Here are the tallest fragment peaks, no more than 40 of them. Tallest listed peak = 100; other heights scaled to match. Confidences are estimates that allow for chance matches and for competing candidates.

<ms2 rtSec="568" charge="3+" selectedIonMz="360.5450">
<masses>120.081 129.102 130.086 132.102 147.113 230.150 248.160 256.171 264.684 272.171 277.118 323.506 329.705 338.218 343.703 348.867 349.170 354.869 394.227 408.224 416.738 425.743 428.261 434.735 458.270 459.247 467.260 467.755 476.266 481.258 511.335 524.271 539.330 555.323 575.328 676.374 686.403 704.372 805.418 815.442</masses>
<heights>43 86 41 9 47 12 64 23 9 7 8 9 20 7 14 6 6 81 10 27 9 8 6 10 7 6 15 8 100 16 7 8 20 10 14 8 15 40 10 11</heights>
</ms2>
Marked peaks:
mz,ion
120.081,immonium F
129.102,y1-H2O
130.086,y1-NH3
147.113,y1
230.150,b2
248.160,y2
277.118,int. FE
343.703,b6-NH3^2
354.869,parent-NH3^3
408.224,b7-NH3^2
416.738,b7^2
425.743,y7^2
428.261,int. TRGI
467.260,b8^2
467.755,y8-NH3^2
476.266,y8^2
524.271,y4
539.330,b5-NH3
686.403,b6-NH3
815.442,b7-NH3
Suggested sequence: KTRGIFETK
How sure: high, 99%
Mods: none; Explained intensity: 73%; Observed mass: 1078.613 Da; Order not fixed by the main ion series: R3-I5, F6-E7

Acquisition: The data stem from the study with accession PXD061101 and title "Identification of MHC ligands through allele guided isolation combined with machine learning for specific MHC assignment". Origin (species): Homo sapiens. The sample: strain: LP-1; material: cell line MHC class I immunopeptides; extract: 50% acetonitrile C18 elution. No enzymatic digestion preceded the measurement of these peptides. Setup: Q Exactive, HCD.